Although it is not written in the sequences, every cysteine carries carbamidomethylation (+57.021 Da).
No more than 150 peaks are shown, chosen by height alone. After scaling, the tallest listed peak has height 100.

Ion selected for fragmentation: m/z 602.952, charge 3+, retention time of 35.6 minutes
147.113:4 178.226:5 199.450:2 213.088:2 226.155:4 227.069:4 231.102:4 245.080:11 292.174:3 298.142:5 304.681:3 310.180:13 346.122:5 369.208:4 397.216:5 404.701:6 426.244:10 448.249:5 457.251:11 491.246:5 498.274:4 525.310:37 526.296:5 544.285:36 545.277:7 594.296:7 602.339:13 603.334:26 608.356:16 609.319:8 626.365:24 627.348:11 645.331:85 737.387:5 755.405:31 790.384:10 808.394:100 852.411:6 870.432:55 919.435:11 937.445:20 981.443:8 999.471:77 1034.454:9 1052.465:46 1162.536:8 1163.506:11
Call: KPAEVTEDEYTSFYK (confidence 0.99)
Modified residues: none
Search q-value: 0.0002
Source protein: Heat shock protein 83 (Gp93, Q9VAY2)
Residues: 346-360
Organism: Drosophila melanogaster
Precursor neutral mass: 1805.834 Da
Order taken from the database: K1-P2, A3-E4
Peak assignments:
808.394 y_6+
645.331 y_5+
999.471 b_9+
870.432 b_8+
1052.465 y_8+
525.310 b_5+
544.285 y_4+
755.405 b_7+
626.365 b_6+
937.445 y_7+
608.356 b_6-H2O+
310.180 y_2+
919.435 y_7-H2O+
457.251 y_3+
245.080 internal-ED
1163.506 y_9-H2O+
790.384 y_6-H2O+
426.244 b_4+
1034.454 y_8-H2O+
1162.536 b_10+
852.411 b_8-H2O+
404.701 y_6++
298.142 internal-PAE
737.387 b_7-H2O+
147.113 y_1+
227.069 internal-ED-H2O
226.155 b_2+
231.102 internal-TE
304.681 b_6-H2O++
213.088 internal-TE-H2O

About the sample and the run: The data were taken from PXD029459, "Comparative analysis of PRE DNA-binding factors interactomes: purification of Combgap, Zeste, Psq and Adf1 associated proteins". Species of origin: Drosophila melanogaster. S2 nuclear extract immunoprecipitated with antibody-coupled protein A Sepharose, SDS elution, TCA precipitation, SDC reduction/alkylation, trypsin digestion, SDB-RPS StageTip cleanup; nanoLC C18 reverse phase, Orbitrap Fusion Lumos, DDA with HCD. Recorded for this sample: strain: S2 cells; material: nuclear extract; extract: immunoprecipitation eluate. Enzymatic digestion was performed using trypsin. Instrument used: Orbitrap Fusion Lumos.